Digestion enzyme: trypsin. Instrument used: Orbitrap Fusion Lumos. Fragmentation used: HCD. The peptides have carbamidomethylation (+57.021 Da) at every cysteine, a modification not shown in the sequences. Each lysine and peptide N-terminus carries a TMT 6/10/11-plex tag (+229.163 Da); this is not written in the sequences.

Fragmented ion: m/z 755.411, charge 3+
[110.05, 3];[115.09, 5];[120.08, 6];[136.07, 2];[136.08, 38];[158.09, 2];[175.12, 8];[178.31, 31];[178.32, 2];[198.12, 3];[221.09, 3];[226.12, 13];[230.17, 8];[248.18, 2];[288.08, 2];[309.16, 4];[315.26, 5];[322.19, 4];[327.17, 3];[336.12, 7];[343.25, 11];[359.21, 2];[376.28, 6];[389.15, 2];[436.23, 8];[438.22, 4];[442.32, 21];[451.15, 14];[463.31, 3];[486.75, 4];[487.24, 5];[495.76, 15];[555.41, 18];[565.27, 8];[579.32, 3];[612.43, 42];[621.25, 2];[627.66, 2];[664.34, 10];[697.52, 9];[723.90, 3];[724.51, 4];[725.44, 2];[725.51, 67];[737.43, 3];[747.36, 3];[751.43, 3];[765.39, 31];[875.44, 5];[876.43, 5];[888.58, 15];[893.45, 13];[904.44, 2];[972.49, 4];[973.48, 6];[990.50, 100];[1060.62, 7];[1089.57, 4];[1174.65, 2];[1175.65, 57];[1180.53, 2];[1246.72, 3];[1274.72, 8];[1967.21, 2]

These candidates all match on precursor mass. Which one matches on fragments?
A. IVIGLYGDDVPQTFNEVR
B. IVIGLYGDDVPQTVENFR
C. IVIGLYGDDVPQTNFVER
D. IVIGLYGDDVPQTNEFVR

Answer: B
The b and y ions that match come to 16 for A, 19 for B, 16 for C and 16 for D.

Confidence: 99%
Fragment matches: F immonium (120.08), Y immonium (136.08), y(1)-NH3 (158.09), y(1) (175.12), int PQ-CO (198.12), int YG (221.09), int PQ (226.12), whole tag (230.17), int GDD (288.08), int PQT-H2O (309.16), a(1) (315.26), y(2) (322.19), int PQT (327.17), int YGD (336.12), b(1) (343.25), y(3) (436.23), y(7)-H2O²⁺ (438.22), b(2) (442.32), int YGDD (451.15), y(8)-H2O²⁺ (486.75), y(8)-NH3²⁺ (487.24), y(8)²⁺ (495.76), b(3) (555.41), y(4) (565.27), b(4) (612.43), y(5) (664.34), a(5) (697.52), b(5) (725.51), y(6) (765.39), y(7)-H2O (875.44), y(7)-NH3 (876.43), b(6) (888.58), y(7) (893.45), y(8)-H2O (972.49), y(8)-NH3 (973.48), y(8) (990.50), b(8) (1060.62), y(9) (1089.57), b(9) (1175.65), a(10) (1246.72), b(10) (1274.72)